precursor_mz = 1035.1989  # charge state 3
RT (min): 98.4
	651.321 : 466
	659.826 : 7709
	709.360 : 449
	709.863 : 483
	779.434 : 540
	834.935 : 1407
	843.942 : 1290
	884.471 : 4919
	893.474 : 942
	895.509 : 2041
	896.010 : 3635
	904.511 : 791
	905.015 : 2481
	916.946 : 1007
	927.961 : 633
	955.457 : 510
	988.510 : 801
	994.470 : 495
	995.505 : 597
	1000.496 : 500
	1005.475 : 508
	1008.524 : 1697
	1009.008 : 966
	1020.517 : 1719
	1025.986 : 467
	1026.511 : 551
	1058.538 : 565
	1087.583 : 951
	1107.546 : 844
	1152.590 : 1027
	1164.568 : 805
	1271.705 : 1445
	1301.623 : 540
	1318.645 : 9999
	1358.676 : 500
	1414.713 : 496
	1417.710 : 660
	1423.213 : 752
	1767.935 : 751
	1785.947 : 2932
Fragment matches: y11++ = 659.826, y12++ = 709.360, y12++ M+1 = 709.863, y16++ = 916.946, b8 = 988.510, y18-NH3++ = 1000.496, y18++ = 1009.008, y8 = 1020.517, y19++ = 1058.538, b9 = 1087.583, y9 = 1107.546, b11 = 1271.705, y11-NH3 = 1301.623, y11 = 1318.645, y12 = 1417.710, y25-NH3++ = 1423.213, b16-H2O = 1767.935, b16 = 1785.947
ID: LQQYENLVVALAENTVPNSPDYQQLTR, probability 90%
Mods: none; Calculated monoisotopic mass: 3102.5622 Da; Precursor error: +4.1 ppm; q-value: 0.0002

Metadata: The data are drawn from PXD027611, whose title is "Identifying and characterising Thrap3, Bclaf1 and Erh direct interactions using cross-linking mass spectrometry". The sample comes from Mus musculus. The sample: strain: mouse embryonic stem cells; material: nuclear extract; treatment: DSSO cross-linking; extract: anti-ARID1A immunoprecipitation, high-pH reversed-phase fractionated. The digestion used trypsin. Setup: Orbitrap Fusion Lumos, CID.